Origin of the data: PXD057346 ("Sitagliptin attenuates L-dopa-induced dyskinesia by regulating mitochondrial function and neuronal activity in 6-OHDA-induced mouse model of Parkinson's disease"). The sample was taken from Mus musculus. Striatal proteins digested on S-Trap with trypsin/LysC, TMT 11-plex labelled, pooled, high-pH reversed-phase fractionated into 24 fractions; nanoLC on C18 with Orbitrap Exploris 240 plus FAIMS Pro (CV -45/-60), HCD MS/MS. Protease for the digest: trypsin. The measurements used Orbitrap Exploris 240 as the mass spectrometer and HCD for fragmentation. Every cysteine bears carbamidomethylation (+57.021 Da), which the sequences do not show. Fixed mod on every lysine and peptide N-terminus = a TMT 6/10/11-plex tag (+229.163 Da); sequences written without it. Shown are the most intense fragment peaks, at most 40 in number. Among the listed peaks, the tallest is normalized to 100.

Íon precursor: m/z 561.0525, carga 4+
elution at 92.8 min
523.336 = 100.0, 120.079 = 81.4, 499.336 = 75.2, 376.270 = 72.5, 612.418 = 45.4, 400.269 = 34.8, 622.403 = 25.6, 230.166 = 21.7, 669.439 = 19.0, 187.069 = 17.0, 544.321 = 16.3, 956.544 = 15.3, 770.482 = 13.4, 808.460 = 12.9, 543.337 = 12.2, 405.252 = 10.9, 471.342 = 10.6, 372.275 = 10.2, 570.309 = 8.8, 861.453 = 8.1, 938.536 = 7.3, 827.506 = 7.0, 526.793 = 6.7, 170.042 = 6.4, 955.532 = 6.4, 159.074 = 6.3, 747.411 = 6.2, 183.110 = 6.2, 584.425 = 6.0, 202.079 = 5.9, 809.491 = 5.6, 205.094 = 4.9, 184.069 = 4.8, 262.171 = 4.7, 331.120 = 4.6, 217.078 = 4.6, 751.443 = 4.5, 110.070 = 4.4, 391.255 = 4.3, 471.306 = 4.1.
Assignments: 376.270 [y1 +K]; 523.336 [y2 +F]; 262.171 [y2(2+)]; 622.403 [y3 +V]; 751.443 [y4 +E]; 808.460 [y5 +G]; 955.532 [y6 +F]; 400.269 [b2 +GI]; 499.336 [b3 +V]; 612.418 [b4 +I]; 669.439 [b5 +G]; 770.482 [b6 +T]; 827.506 [b7 +G]; 956.544 [b8 +E]; 809.491 [b7-18]; 938.536 [b8-18]; 372.275 [a2]; 471.342 [a3]; 584.425 [a4]; 159.074 [GT internal]; 184.069 [NS-18 internal]; 187.069 [GE internal]; 202.079 [NS internal]; 205.094 [FG internal]; 217.078 [SE internal]; 331.120 [ENS internal]; 120.079 [Imm-F]; 230.166 [whole tag]
Possible sequences:
#1 GIVIGTGENSEFGEVFK (confidence 99%)
PTMs: only the fixed ones
Molecular formula: C96[13C]8H163N21[15N]2O31
Matched intensity: 87%
Backbone bonds with an ion: 13 of 16
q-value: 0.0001
From protein: Calcium-transporting ATPase type 2C member 1 (Atp2c1, Q80XR2)
Residues: 229-245
Organism: Mus musculus
Observed mass: 2240.181 Da